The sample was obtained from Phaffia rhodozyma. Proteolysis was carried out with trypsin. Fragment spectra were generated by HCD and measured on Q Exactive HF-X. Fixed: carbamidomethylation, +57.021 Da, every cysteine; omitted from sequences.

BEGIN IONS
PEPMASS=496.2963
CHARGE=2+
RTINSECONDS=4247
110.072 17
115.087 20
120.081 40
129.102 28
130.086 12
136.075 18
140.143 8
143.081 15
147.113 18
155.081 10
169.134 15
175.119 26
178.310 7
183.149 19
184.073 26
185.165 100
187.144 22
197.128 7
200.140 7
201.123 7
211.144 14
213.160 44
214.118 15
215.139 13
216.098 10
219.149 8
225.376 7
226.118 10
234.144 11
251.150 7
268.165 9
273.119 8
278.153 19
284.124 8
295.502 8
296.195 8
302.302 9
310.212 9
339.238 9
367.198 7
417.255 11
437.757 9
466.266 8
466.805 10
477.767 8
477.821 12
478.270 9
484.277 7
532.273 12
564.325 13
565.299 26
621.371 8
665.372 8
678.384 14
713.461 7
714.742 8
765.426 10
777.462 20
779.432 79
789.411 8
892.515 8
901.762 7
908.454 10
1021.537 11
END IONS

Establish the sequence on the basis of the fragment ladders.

The precursor, m/z 496.2963 with charge state 2+, has neutral mass 990.578 Da.

y series read C-terminus first; origin at water plus a proton (19.018):
y1 147.113: +128.095 = K
y2 278.153: +131.040 = M
y4 478.270: +200.117 = perhaps L/I + S, or T + V (order unknown)
y5 565.299: +87.029 = S
y6 678.384: +113.085 = L/I
y7 779.432: +101.048 = T
y8 892.515: +113.083 = L/I
Remainder from the last y ion to MH+: 99.07 = V

These singly charged ions give only part of the sequence: VLTLS<gap 200.117>MK. Leu and Ile weigh the same, so both are written L.

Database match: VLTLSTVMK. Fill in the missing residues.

The gap of 200.117 is TV, calculated 200.116.
The peptide's calculated mass is 990.578 Da.

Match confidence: 0.99
Peak assignments:
ion	m/z
y1	147.113
y2	278.153
y4	478.270
y5	565.299
y6	678.384
y7	779.432
y8	892.515
b2	213.160
y1-H2O	129.102
y1-NH3	130.086
y8-H2O^2+	437.757
b3-H2O	296.195
a2	185.165